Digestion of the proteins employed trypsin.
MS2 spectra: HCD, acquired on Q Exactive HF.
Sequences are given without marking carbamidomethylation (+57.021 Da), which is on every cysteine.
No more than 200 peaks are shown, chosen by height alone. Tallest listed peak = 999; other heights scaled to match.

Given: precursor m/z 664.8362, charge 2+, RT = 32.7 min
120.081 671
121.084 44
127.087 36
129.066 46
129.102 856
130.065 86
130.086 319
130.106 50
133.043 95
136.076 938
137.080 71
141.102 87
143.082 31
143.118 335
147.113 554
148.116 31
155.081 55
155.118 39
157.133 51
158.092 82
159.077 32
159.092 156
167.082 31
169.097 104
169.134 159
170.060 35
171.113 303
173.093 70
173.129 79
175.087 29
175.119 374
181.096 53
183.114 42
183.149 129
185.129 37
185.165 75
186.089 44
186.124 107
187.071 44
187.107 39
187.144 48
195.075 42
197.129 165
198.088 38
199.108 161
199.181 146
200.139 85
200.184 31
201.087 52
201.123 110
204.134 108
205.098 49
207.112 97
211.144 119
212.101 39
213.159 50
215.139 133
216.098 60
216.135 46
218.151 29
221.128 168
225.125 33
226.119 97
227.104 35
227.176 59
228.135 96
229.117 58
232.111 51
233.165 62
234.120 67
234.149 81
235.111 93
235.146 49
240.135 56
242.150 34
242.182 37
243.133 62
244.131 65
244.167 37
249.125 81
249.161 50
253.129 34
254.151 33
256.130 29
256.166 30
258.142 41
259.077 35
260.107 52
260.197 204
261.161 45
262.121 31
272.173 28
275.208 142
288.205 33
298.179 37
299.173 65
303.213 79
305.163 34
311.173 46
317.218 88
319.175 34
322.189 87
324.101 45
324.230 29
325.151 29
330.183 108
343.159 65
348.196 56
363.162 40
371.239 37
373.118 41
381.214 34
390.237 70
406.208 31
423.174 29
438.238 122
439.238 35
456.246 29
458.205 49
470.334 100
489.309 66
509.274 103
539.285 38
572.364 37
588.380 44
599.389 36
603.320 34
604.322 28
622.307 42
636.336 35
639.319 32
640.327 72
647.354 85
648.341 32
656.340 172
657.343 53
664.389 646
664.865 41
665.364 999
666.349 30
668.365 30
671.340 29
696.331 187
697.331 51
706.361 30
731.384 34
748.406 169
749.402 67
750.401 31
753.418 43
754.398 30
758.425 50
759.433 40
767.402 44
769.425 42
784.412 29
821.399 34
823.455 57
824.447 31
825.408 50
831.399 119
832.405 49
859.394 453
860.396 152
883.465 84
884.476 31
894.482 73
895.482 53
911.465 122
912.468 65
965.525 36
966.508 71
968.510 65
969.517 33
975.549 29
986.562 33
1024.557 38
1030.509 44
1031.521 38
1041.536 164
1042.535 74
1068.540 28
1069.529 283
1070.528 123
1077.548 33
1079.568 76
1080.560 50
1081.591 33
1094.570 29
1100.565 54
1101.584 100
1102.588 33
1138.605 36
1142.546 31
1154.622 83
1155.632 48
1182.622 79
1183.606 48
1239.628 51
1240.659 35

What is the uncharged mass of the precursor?
It is 1327.658 Da, since (m/z − 1.00728) × 2 gives that value.

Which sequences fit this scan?
AVQM(+15.99)NIFAGFSK
Posterior probability: 0.99

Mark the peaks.
147.113 [y(1)]; 234.149 [y(2)]; 381.214 [y(3)]; 438.238 [y(4)]; 509.274 [y(5)]; 656.340 [y(6)]; 769.425 [y(7)]; 883.465 [y(8)]; 1030.509 [y(9)]; 171.113 [b(2)]; 299.173 [b(3)]; 129.102 [y(1)-H2O]; 130.086 [y(1)-NH3]; 216.135 [y(2)-H2O]; 639.319 [y(6)-NH3]; 966.508 [y(9)-CH4SO]; 1094.570 [y(10)-CH4SO]; 1239.628 [y(11)-H2O]; 143.118 [a(2)]; 120.081 [F immonium]; 121.084 [F immonium 13C]; 130.106 [y(1)-H2O 13C]; 148.116 [y(1) 13C]; 439.238 [y(4) 13C]; 657.343 [y(6) 13C]; 884.476 [y(8) 13C]; 1031.521 [y(9) 13C]